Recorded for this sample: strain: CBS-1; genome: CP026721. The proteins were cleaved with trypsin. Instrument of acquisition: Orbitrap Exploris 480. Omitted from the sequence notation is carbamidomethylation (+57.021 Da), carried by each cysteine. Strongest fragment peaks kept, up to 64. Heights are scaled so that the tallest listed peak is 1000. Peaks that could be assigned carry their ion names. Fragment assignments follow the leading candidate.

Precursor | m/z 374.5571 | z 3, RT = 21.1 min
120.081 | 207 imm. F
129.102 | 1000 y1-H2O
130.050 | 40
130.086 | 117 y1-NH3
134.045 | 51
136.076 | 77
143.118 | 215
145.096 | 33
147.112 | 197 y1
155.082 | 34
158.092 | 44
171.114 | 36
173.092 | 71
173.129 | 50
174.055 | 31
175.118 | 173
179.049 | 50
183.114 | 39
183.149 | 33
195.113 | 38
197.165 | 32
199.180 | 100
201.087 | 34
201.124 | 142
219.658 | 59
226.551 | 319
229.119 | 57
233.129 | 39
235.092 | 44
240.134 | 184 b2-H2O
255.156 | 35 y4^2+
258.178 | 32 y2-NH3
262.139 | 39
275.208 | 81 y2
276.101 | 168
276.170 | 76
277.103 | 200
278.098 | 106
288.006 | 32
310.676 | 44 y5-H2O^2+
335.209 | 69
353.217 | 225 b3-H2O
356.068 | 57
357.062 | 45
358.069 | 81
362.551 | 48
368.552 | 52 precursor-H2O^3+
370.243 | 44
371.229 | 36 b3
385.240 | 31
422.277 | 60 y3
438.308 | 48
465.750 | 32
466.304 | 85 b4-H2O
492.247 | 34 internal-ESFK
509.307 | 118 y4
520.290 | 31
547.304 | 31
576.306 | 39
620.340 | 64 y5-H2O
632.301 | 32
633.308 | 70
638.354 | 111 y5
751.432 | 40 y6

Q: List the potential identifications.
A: EKIIESFKK
How sure: 99%